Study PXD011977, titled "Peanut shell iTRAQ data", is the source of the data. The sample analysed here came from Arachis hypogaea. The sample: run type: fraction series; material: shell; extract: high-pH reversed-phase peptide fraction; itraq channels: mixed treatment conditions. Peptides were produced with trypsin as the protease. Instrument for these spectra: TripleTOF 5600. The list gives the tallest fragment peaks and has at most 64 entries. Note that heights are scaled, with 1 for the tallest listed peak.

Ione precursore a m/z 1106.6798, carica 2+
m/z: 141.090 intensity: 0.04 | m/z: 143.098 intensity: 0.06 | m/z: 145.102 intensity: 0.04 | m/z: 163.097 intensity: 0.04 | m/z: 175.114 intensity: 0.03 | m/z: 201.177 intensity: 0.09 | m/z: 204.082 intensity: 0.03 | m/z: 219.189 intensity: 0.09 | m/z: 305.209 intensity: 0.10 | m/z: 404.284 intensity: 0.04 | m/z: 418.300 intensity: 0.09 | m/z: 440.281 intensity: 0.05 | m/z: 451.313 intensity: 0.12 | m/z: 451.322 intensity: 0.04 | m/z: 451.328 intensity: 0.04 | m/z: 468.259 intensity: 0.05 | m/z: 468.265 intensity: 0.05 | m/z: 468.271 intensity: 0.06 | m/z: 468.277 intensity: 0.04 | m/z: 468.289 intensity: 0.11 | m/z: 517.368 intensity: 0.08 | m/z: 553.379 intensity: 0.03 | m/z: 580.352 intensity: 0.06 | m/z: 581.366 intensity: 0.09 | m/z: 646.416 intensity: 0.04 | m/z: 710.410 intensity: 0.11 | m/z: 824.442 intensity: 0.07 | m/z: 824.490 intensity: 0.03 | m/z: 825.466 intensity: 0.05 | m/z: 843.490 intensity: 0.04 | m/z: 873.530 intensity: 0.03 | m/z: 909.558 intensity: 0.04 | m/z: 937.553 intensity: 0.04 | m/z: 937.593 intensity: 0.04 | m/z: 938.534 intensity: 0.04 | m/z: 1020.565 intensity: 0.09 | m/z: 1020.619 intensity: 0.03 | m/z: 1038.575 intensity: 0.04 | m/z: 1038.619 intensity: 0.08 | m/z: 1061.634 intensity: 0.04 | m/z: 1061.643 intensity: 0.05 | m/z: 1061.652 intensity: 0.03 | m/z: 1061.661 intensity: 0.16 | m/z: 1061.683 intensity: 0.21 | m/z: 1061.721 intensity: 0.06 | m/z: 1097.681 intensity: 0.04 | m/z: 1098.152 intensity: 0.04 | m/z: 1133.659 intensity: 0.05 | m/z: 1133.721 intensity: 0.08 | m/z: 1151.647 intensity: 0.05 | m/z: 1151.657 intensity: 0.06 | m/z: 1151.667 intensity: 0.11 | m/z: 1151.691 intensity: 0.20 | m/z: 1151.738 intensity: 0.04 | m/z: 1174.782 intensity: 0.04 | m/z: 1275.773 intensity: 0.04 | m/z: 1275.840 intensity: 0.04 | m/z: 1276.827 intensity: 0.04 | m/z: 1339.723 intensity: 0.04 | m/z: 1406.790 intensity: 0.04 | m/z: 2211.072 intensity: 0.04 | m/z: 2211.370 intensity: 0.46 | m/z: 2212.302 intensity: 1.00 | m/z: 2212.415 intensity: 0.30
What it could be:
* [iTRAQ8plex]-YIENITIPSALIEK[iTRAQ8plex] (0.99)
Formula: C88[13C]14H170N22[15N]2O29
Share of listed intensity explained: 34%
Cleavages seen: 10 of 13
Annotated peaks: 451.322 is y1 | 580.352 is y2 | 1061.652 is y7 | 1275.773 is y9 | 468.277 is b1 | 581.366 is b2 | 710.410 is b3 | 824.442 is b4 | 1038.575 is b6 | 1151.657 is b7 | 1406.790 is b10 | 1020.565 is b6-H2O | 1133.659 is b7-H2O | 440.281 is a1 | 1098.152 is p-NH3(2+) | 2212.302 is p